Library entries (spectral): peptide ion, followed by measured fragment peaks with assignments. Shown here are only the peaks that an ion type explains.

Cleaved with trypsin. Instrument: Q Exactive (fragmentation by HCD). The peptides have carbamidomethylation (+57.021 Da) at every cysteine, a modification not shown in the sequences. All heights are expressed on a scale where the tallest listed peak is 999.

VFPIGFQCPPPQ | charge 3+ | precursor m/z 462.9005
  101.071 / 127 (immonium Q)
  120.081 / 999 (immonium F)
  129.066 / 82 (y1-H2O+)
  130.050 / 87 (y1-NH3+)
  133.044 / 189 (immonium C(cam))
  147.077 / 149 (y1+)
  219.150 / 481 (a2+)
  227.104 / 57 (y2-NH3+)
  244.130 / 514 (y2+)
  247.145 / 156 (b2+)
  268.166 / 128 (int(PIG))
  324.156 / 42 (y3-NH3+)
  341.183 / 565 (y3+)
  355.145 / 62 (int(CPP))
  415.235 / 98 (int(FPIG))
  438.237 / 403 (y4+)
  486.310 / 60 (a5+)
  514.304 / 111 (b5+)
  543.294 / 111 (int(PIGFQ))
  598.271 / 52 (y5+)
  703.326 / 151 (int(PIGFQC))
Confidence: firm, 99%

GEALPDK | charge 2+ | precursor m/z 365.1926
  70.065 / 127 (immonium P)
  84.044 / 80 (immonium E-H2O)
  84.081 / 47 (immonium K-NH3)
  86.096 / 262 (immonium L/I)
  102.055 / 133 (immonium E)
  129.102 / 64 (y1-H2O+)
  130.086 / 68 (y1-NH3+)
  147.113 / 205 (y1+)
  157.134 / 77 (int(AL-CO))
  159.076 / 750 (a2+)
  185.092 / 23 (int(PD-CO))
  185.128 / 40 (int(AL))
  187.071 / 583 (b2+)
  213.087 / 127 (int(PD))
  244.129 / 27 (y2-H2O+)
  258.108 / 203 (b3+)
  262.140 / 146 (y2+)
  326.170 / 20 (int(LPD))
  341.181 / 82 (y3-H2O+)
  359.192 / 999 (y3+)
  472.277 / 111 (y4+)
  543.313 / 220 (y5+)
  654.351 / 16 (y6-H2O+)
Confidence: firm, 99%